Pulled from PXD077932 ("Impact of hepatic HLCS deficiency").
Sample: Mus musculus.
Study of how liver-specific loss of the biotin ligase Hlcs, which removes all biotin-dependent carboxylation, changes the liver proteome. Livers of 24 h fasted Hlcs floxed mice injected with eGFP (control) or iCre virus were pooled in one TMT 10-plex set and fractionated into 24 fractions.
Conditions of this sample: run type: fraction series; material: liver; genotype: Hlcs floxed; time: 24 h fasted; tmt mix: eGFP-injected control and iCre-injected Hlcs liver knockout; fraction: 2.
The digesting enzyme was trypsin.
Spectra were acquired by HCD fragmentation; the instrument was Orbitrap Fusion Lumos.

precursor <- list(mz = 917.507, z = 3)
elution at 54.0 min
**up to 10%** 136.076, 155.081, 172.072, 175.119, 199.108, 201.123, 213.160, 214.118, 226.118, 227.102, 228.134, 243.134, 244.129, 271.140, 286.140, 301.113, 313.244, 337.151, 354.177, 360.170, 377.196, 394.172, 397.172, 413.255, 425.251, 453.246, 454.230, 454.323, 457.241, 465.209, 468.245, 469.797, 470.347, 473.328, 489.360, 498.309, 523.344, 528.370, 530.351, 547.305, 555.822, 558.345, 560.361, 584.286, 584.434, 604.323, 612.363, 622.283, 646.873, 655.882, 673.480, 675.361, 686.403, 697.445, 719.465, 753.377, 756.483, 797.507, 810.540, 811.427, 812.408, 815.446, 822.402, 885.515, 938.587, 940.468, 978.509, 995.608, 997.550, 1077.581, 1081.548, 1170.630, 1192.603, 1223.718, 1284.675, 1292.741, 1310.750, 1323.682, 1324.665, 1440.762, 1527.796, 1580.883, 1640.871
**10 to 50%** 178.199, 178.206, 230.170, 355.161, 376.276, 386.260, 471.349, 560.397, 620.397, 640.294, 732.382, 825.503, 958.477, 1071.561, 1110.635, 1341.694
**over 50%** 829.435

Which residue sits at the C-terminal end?
Arginine (R).

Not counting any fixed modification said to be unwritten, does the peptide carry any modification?
Yes, a TMT 6/10/11-plex tag on K2.

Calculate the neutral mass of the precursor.
2749.499 Da [(m/z − 1.00728) × 3].

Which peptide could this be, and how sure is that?
  LK[+229.1629]PEQLGDISVGNVLEPGAGAVMAR (confident)

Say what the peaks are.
{"PG internal": 155.081, "GN internal": 172.072, "y1": 175.119, "PE-CO internal": 199.108, "IS internal": 201.123, "VL internal": 213.160, "NV internal": 214.118, "PGA internal": 226.118, "PE internal": 227.102, "GAV internal": 228.134, "tag ion": 230.170, "LE internal": 243.134, "SVG internal": 244.129, "VGN internal": 271.140, "LGD internal": 286.140, "PEQ-H2O internal": 337.151, "PGAGA internal": 354.177, "PEQ internal": 355.161, "y3-NH3": 360.170, "y3": 377.196, "b5 2+": 413.255, "PGAGAV internal": 453.246, "b2-NH3": 454.323, "PEQL internal": 468.245, "b6 2+": 469.797, "b2": 471.349, "b7 2+": 498.309, "y5": 547.305, "b8 2+": 555.822, "y6": 604.323, "b9 2+": 612.363, "PEQLGD internal": 640.294, "b10-H2O 2+": 646.873, "b10 2+": 655.882, "y7": 675.361, "b4": 697.445, "y8": 732.382, "a5": 797.507, "y9-NH3": 812.408, "b5": 825.503, "y9": 829.435, "b6": 938.587, "y10-H2O": 940.468, "y10": 958.477, "b7": 995.608, "y11": 1071.561, "b8": 1110.635, "y12": 1170.630, "b9": 1223.718, "y13": 1284.675, "b10-H2O": 1292.741, "b10": 1310.750, "y14-H2O": 1323.682, "y14-NH3": 1324.665, "y14": 1341.694, "y15": 1440.762, "y16": 1527.796, "b13": 1580.883, "y17": 1640.871}

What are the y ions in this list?
y1, y3, y5, y6, y7, y8, y9, y10, y11, y12, y13, y14, y15, y16 and y17.

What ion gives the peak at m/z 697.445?
m/z 697.445 is due to b4, that is, the first 4 residues (LKPE), charge 1+.